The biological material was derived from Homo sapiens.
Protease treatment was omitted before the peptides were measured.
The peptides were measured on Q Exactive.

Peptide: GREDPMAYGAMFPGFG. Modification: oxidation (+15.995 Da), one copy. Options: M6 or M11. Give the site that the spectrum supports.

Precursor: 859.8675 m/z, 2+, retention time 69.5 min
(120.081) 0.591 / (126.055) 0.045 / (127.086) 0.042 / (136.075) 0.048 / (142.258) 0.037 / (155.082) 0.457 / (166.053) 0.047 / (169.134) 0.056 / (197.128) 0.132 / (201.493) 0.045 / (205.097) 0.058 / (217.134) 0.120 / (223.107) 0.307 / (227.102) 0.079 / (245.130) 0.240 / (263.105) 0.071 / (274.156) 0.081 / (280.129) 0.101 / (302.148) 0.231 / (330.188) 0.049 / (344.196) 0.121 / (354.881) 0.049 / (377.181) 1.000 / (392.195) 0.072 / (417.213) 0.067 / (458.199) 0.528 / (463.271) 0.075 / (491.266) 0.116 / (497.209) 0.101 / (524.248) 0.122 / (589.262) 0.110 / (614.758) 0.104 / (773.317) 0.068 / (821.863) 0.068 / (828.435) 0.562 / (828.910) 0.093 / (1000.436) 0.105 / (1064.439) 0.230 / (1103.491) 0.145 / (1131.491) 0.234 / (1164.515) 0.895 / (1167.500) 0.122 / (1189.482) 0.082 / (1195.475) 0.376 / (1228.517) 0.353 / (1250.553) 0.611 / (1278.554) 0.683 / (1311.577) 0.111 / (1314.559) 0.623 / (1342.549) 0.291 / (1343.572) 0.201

The site is M6, that is, GREDPM[+15.9949]AYGAMFPGFG. Judged by b9 2+ at 497.209, b7 at 773.317 and b10 at 1064.439, the fit is to M6 and not to M11.

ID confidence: very strong
Ion assignments: 120.081 (imm. F), 136.075 (imm. Y), 205.097 (y2-H2O), 223.107 (y2), 280.129 (y3), 302.148 (int FPG), 377.181 (y4), 458.199 (b4), 497.209 (b9 2+), 524.248 (y5), 773.317 (b7), 1064.439 (b10), 1131.491 (b11-CH4SO), 1195.475 (b11), 1278.554 (b12-CH4SO), 1314.559 (a12), 1342.549 (b12)